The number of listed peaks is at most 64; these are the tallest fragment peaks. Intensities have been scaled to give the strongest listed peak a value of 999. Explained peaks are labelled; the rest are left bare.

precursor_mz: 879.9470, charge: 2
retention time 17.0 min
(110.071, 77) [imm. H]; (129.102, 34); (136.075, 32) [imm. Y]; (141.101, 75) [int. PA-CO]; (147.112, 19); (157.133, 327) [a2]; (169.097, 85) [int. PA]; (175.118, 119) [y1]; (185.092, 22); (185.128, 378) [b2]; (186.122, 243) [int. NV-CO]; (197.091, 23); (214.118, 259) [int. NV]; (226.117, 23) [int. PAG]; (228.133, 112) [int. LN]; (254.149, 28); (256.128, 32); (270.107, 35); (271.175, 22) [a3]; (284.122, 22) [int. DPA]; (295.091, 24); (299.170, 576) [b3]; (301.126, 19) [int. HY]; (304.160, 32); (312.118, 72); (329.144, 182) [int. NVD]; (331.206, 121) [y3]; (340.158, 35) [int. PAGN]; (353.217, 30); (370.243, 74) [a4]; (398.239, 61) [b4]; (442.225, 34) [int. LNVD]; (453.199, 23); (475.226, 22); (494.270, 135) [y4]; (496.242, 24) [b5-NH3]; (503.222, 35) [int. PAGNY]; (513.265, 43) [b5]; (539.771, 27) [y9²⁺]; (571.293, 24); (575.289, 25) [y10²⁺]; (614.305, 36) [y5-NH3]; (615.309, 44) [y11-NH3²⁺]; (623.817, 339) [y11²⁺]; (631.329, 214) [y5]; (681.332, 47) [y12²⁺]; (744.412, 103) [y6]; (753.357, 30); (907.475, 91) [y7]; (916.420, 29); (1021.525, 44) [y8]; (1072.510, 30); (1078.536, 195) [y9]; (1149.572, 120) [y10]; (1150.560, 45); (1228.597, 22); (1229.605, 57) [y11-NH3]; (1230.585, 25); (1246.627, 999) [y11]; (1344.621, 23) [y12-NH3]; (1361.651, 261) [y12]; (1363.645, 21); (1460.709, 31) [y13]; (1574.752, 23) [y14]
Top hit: ALNVDPAGNYIHYGVR (confident)
Modifications: none | Calculated mass: 1757.8849 Da | Precursor mass error: -3.1 ppm | Matched intensity: 90% | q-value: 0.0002

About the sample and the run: Proteins were cut into peptides with trypsin. Spectra were recorded on Q Exactive HF using HCD fragmentation.